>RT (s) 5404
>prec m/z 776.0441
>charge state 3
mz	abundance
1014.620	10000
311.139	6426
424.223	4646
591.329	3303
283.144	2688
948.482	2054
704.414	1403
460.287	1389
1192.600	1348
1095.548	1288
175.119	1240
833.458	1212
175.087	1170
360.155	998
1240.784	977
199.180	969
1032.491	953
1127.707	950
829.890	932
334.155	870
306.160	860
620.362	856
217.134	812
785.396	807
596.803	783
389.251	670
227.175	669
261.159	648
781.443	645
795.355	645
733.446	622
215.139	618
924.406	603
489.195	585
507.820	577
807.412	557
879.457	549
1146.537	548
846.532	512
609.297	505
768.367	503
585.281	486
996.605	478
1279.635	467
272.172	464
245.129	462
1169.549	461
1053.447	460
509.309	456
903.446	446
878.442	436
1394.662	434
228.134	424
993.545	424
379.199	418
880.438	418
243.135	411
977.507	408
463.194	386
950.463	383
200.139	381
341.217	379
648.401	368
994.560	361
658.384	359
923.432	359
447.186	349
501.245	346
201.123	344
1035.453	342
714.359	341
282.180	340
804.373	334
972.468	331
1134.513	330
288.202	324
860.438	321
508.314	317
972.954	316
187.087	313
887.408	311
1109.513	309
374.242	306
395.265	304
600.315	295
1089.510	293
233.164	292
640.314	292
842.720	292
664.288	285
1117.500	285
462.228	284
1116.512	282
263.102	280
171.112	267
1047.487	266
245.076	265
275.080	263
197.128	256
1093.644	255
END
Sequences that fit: {"LLNC[Carbamidomethyl]VNAFDSPFDEIMATIR": "high"}
PTMs: carbamidomethylation on C4; Chemical formula: C102H160N26O32S2; Cleavages seen: 18 of 19; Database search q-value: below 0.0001; Order not fixed by the main ion series: none
Fragment assignments: y1 175.119 | y2 288.202 | y3 389.251 | y4 460.287 | y5 591.329 | y6 704.414 | y7 833.458 | y8 948.482 | y9 1095.548 | y10 1192.600 | y10++ 596.803 | y11 1279.635 | y11++ 640.314 | y12 1394.662 | b2 227.175 | b3 341.217 | b4 501.245 | b5 600.315 | b6 714.359 | b7 785.396 | b9 1047.487 | b10 1134.513 | b7-NH3 768.367 | b10-H2O 1116.512 | b10-NH3 1117.500 | a2 199.180 | internal PFD 360.155 | internal FDSP 447.186 | internal PFDE 489.195
Likely also present: YFLLPALLGTLTTK [z=2] - b2 311.139 | b3 424.223 | y6 620.362 | y7 733.446 | y8 846.532 | y10 1014.620 | y11 1127.707 | y12 1240.784

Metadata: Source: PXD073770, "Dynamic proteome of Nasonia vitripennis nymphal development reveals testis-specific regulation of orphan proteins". The origin of the sample is Nasonia vitripennis. enzyme=trypsin. The peptides were measured on Q Exactive HF.